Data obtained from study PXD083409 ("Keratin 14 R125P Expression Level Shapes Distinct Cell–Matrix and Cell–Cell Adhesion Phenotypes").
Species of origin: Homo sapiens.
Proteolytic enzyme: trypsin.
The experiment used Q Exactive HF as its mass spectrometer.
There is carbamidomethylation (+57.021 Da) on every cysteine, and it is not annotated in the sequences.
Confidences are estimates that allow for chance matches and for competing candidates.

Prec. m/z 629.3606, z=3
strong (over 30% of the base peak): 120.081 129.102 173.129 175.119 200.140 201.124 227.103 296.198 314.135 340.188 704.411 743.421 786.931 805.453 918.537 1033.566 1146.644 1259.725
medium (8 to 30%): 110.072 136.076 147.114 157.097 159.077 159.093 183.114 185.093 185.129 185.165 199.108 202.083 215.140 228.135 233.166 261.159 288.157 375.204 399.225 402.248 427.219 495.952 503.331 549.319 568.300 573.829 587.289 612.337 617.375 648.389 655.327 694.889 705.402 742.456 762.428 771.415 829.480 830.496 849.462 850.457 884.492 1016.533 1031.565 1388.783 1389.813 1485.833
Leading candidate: LSLSPE(me)VLDLTSNSLKR
Confidence: 0.85
Elemental formula: C82H144N22O28
Calculated monoisotopic mass: 1885.0520 Da
Share of listed intensity explained: 59%
Bond coverage: 12 of 16
Taxon: Homo sapiens
Observed mass: 1885.060 Da
What each peak is:
157.097,internal SP-CO
173.129,a(2)
175.119,y(1)
183.114,b(2)-H2O
185.093,internal SP
200.140,y(3)-NH3(2+)
201.124,b(2)
202.083,internal SN
215.140,internal LT
288.157,internal SLS
296.198,b(3)-H2O
340.188,internal PE(me)V
427.219,internal SPE(me)V
503.331,y(4)
568.300,internal PE(me)VLD
573.829,y(10)(2+)
617.375,y(5)
694.889,y(12)(2+)
704.411,y(6)
743.421,y(13)(2+)
786.931,y(14)(2+)
805.453,y(7)
918.537,y(8)
1016.533,y(9)-NH3
1033.566,y(9)
1146.644,y(10)
1388.783,y(12)
1485.833,y(13)